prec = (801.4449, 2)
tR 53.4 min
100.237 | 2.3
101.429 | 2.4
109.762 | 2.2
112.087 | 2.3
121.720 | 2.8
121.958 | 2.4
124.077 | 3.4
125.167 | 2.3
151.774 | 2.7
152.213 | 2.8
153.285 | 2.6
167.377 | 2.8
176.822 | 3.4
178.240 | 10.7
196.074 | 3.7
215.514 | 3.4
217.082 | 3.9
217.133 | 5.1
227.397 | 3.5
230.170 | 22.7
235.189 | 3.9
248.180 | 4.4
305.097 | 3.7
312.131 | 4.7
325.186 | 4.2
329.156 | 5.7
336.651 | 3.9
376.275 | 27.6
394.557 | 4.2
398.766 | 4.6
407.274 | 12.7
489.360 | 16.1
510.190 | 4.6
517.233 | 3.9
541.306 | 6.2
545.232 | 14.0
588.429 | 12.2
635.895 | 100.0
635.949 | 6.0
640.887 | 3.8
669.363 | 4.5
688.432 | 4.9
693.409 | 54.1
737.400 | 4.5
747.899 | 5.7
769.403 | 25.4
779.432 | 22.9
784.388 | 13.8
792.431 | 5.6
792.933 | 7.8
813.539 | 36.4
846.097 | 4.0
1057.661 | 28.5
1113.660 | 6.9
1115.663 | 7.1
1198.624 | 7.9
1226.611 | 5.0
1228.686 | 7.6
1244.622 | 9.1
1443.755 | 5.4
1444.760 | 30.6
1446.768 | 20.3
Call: TDDGRPFPQVIK[TMT6plex] 99%
Calculated mass: 1600.8776 Da; Precursor error: -1.5 ppm; Intensity explained: 54%; Bond coverage: 7 of 11; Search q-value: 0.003; Protein's organism: Felis catus; Measured neutral mass: 1600.875 Da; Stretches of unproven order: T1-D2, G4-R5, P6-F7, P8-Q9
Assigned peaks:
- y9++, 635.895
- y10++, 693.409
- y5+, 813.539
- y7+, 1057.661
- y1+, 376.275
- tag ion, 230.170
- y2+, 489.360
- b5+, 545.232
- y3+, 588.429
- a11+, 1198.624
- precursor-NH3++, 792.933
- DGR internal, 329.156
- b11+, 1226.611
- PQV internal, 325.186
- b2+, 217.082
- a5+, 517.233
- imm R-NH3, 112.087

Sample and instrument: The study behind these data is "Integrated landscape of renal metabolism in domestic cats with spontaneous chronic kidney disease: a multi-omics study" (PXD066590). The sample originates from Felis catus. Experimental condition: material: kidney cortex. Protease for the digest: trypsin. Spectrometer: Orbitrap Fusion Lumos.